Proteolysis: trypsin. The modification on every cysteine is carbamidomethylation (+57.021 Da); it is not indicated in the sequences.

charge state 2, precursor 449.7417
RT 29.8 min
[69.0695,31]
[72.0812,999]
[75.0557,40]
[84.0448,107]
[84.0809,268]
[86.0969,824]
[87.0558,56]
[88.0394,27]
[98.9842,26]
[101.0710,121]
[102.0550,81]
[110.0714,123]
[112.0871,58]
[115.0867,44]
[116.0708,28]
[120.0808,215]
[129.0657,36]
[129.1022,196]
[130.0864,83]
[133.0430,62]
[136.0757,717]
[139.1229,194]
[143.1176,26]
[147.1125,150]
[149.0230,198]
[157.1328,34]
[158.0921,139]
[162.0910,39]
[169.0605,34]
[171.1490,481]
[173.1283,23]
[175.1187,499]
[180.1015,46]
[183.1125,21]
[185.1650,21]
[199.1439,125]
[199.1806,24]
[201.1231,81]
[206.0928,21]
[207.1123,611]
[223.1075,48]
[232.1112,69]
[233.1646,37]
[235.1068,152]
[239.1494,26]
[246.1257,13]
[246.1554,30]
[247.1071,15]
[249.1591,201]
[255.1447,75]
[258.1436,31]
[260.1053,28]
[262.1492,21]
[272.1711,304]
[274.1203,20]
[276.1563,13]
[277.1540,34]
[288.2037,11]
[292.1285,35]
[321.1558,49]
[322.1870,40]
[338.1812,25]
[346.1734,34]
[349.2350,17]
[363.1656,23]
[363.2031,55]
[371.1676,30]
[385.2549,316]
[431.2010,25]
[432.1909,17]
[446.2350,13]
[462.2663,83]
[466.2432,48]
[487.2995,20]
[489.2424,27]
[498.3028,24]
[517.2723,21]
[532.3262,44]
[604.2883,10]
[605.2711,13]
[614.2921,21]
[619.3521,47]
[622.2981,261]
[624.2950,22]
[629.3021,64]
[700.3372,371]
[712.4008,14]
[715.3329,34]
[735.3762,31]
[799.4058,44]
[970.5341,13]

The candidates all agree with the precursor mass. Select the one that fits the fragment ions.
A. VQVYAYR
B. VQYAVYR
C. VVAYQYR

C, which is VVAYQYR. Totals of matched b and y ions: 3 for A, 3 for B and 7 for C.

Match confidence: near certain, 99%
Peaks accounted for: 72.0812 imm V, 136.0757 imm Y, 175.1187 y1, 171.1490 a2, 700.3372 y5, 158.0921 y1-NH3, 199.1439 b2, 101.0710 imm Q, 84.0448 imm Q-NH3, 629.3021 y4, 112.0871 imm R-NH3, 321.1558 y2-NH3, 466.2432 y3, 799.4058 y6, 338.1812 y2, 363.1656 internal AYQ